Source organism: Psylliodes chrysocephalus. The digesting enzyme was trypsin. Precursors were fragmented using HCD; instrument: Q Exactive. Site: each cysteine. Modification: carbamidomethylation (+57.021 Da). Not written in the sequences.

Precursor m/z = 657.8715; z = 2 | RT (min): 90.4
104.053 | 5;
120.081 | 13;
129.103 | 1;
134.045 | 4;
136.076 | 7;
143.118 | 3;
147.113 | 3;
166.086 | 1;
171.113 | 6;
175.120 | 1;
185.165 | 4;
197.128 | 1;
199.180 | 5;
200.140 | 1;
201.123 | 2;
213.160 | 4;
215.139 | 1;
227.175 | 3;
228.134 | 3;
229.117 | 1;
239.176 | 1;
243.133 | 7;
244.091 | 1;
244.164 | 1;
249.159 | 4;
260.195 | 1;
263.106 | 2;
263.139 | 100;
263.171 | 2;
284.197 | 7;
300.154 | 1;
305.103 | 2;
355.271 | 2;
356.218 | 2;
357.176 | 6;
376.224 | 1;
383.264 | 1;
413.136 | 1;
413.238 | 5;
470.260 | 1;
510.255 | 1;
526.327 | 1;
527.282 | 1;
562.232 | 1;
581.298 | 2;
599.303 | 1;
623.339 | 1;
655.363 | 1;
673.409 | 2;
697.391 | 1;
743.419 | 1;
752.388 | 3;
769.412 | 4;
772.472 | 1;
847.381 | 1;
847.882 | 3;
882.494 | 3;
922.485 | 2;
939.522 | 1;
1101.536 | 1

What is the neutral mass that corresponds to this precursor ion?
Result 1313.728 Da; calc: (m/z − 1.00728) × 2.

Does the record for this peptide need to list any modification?
No modifications to list.

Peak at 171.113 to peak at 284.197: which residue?
The spacing comes out at 113.084. That corresponds to leucine or isoleucine (L/I), residue mass 113.084.

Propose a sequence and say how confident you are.
AVLELENIGLPF, firm

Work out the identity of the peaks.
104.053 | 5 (unknown);
120.081 | 13 (F immonium);
129.103 | 1 (unknown);
134.045 | 4 (unknown);
136.076 | 7 (unknown);
143.118 | 3 (a2);
147.113 | 3 (unknown);
166.086 | 1 (y1);
171.113 | 6 (b2);
175.120 | 1 (unknown);
185.165 | 4 (int VL-CO);
197.128 | 1 (unknown);
199.180 | 5 (unknown);
200.140 | 1 (int NI-CO);
201.123 | 2 (unknown);
213.160 | 4 (int VL);
215.139 | 1 (int LE-CO);
227.175 | 3 (unknown);
228.134 | 3 (int NI);
229.117 | 1 (unknown);
239.176 | 1 (unknown);
243.133 | 7 (int LE);
244.091 | 1 (int EN);
244.164 | 1 (unknown);
249.159 | 4 (unknown);
260.195 | 1 (unknown);
263.106 | 2 (unknown);
263.139 | 100 (y2);
263.171 | 2 (unknown);
284.197 | 7 (b3);
300.154 | 1 (unknown);
305.103 | 2 (unknown);
355.271 | 2 (unknown);
356.218 | 2 (int LEL);
357.176 | 6 (int LEN);
376.224 | 1 (y3);
383.264 | 1 (unknown);
413.136 | 1 (unknown);
413.238 | 5 (b4);
470.260 | 1 (int LENI);
510.255 | 1 (unknown);
526.327 | 1 (b5);
527.282 | 1 (unknown);
562.232 | 1 (unknown);
581.298 | 2 (unknown);
599.303 | 1 (unknown);
623.339 | 1 (unknown);
655.363 | 1 (b6);
673.409 | 2 (unknown);
697.391 | 1 (unknown);
743.419 | 1 (unknown);
752.388 | 3 (b7-NH3);
769.412 | 4 (b7);
772.472 | 1 (unknown);
847.381 | 1 (unknown);
847.882 | 3 (unknown);
882.494 | 3 (b8);
922.485 | 2 (b9-NH3);
939.522 | 1 (b9);
1101.536 | 1 (unknown)